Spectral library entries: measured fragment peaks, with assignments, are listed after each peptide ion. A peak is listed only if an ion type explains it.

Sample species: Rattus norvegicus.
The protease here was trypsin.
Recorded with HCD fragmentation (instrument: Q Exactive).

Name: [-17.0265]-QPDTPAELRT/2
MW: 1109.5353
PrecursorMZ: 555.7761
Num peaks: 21
141.103 3 internal PA-CO
169.098 4 internal PA
181.097 23 a2+
189.088 34 internal DT-CO
199.072 8 internal DT-H2O
209.092 37 b2+
217.082 14 internal DT
259.142 4 y2-NH3+
276.169 15 y2+
296.123 4 a3+
298.141 8 internal PAE
324.120 10 b3+
343.697 4 y6++
389.251 28 y3+
397.170 3 a4+
407.156 6 b4-H2O+
425.168 20 b4+
518.292 15 y4+
589.333 19 y5+
669.355 5 y6-NH3+
686.382 100 y6+
Conf.: 99%

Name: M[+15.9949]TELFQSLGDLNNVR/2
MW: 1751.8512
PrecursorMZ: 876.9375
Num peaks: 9
175.119 100 y1+
249.091 75 b2+
378.132 67 b3+
615.349 38 y5+
787.406 56 y7+
900.473 42 y8+
987.520 69 y9+
1115.582 87 y10+
1262.630 63 y11+
Conf.: 99%